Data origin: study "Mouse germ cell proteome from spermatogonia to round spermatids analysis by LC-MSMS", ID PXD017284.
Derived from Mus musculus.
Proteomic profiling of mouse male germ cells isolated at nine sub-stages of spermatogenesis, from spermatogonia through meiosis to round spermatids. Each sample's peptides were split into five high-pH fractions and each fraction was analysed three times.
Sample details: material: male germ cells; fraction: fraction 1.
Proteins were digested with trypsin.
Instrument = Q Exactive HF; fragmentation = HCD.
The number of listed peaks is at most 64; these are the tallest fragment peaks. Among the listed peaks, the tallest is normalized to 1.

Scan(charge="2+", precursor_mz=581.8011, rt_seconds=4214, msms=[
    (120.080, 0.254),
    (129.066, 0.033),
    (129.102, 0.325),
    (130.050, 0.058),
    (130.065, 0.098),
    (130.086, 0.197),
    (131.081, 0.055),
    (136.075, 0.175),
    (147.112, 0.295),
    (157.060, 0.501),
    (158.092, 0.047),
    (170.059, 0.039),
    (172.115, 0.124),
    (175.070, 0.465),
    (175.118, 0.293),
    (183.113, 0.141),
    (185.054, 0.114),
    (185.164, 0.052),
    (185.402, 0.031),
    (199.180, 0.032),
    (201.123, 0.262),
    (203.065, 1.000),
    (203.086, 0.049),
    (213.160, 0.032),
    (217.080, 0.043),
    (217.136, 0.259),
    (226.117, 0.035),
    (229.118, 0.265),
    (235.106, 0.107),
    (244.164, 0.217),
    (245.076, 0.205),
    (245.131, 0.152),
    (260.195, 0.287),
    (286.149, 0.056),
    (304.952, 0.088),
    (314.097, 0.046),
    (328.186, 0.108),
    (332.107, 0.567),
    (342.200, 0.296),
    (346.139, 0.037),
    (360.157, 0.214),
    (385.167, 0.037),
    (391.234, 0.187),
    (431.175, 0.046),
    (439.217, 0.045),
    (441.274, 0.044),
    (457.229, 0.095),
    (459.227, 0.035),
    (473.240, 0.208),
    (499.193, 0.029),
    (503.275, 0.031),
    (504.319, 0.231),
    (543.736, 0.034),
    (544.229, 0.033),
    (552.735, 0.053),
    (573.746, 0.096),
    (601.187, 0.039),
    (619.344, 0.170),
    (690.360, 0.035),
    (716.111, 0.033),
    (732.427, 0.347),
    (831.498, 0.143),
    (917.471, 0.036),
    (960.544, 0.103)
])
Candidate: SDEVIDLMIK
Chance of being right: 0.99
Molecular formula: C50H87N11O18S | Theoretical neutral mass: 1161.5951 Da | Mass error: -6.4 ppm | Matched intensity: 69% | Backbone bonds with an ion: 8 of 9 | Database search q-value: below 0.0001 | From protein: PHD finger protein 10 (Phf10, Q9D8M7) | Position in protein: 142-151 | Species: Mus musculus
Peaks accounted for: b2 = 203.065; b3 = 332.107; a2 = 175.070; y6 = 732.427; y1-18 = 129.102; internal EVI = 342.200; y1 = 147.112; y2 = 260.195; internal EV = 229.118; internal EV-28 = 201.123; internal LM-28 = 217.136; y4 = 504.319; internal DLM = 360.157; internal IDLM = 473.240; internal DE = 245.076; y1-17 = 130.086; y3 = 391.234; y5 = 619.344; internal LM = 245.131; y7 = 831.498; b2-18 = 185.054; internal VID = 328.186; y8 = 960.544; internal DEVI = 457.229; internal VI-28 = 185.164; b3-18 = 314.097; b4 = 431.175; internal DE-28 = 217.080; internal VI = 213.160